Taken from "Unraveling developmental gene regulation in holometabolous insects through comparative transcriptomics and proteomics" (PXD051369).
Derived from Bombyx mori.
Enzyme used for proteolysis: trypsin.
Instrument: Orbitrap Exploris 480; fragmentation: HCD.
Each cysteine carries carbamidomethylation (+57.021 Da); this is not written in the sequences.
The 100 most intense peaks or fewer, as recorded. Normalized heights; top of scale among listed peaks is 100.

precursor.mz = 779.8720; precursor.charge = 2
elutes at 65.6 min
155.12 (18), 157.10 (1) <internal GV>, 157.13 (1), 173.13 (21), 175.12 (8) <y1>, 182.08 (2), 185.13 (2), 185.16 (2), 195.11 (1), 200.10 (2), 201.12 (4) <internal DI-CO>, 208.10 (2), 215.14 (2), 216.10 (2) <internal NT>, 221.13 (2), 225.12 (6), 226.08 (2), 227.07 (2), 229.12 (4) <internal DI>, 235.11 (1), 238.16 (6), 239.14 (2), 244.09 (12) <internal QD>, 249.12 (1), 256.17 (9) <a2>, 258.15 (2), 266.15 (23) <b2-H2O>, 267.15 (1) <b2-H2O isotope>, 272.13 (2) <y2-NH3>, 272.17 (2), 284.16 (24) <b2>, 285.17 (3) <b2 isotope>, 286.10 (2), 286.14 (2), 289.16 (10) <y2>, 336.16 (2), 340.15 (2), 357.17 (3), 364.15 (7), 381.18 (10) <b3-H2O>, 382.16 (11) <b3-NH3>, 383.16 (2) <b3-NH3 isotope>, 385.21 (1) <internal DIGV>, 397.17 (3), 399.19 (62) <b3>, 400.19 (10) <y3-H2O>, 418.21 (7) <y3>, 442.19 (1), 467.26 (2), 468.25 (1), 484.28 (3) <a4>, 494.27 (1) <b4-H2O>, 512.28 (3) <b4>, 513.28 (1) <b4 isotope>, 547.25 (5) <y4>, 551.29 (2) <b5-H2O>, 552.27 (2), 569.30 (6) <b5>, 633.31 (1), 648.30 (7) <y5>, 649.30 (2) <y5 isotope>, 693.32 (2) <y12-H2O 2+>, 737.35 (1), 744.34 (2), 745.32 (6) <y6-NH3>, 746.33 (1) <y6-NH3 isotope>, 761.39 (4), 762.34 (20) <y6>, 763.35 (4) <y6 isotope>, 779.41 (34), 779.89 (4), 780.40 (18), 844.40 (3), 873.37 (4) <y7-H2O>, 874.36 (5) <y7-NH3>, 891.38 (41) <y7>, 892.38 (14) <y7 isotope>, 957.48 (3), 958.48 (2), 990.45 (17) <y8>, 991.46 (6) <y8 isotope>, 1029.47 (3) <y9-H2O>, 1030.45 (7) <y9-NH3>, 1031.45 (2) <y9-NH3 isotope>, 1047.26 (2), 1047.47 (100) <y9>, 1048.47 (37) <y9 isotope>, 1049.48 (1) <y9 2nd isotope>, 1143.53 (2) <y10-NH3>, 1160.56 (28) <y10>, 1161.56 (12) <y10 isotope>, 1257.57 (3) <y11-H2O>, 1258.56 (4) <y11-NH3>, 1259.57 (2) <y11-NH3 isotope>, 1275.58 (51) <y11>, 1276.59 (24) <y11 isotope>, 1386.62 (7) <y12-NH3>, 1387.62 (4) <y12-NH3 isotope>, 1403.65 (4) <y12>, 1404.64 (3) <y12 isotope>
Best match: (ac)-LQDIGVENTEENR (prob. 0.70); or other (prob. 0.30)